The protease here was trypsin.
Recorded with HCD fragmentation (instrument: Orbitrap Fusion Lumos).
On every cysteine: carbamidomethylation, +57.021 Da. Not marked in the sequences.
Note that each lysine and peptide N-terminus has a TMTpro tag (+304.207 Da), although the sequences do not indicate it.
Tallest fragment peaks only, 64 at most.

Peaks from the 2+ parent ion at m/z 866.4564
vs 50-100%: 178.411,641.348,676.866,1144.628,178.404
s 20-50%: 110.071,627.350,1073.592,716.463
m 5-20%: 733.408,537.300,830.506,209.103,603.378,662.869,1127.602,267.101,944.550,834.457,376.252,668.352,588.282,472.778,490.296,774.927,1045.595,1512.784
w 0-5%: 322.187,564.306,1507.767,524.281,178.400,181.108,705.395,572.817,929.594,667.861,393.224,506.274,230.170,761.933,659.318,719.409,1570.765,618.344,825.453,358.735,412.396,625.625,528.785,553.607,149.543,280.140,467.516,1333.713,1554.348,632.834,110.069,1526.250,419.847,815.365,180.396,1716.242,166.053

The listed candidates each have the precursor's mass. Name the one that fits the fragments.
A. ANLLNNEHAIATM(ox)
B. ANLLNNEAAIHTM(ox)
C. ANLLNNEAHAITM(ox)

C

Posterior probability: 99%
Fragment annotation: 166.053 = y1; 267.101 = y2; 588.282 = y5; 659.318 = y6; 376.252 = b1; 490.296 = b2; 603.378 = b3; 716.463 = b4; 830.506 = b5; 944.550 = b6; 1073.592 = b7; 1144.628 = b8; 641.348 = b9++; 676.866 = b10++; 733.408 = b11++; 524.281 = y5-CH4SO; 1127.602 = b8-NH3; 632.834 = b9-NH3++; 667.861 = b10-H2O++; 668.352 = b10-NH3++; 774.927 = b12-H2O++; 1045.595 = a7; 834.457 = precursor-CH4SO++; 181.108 = internal AH-CO; 209.103 = internal AH; 280.140 = internal AHA; 322.187 = internal HAI; 393.224 = internal AHAI; 110.071 = imm. H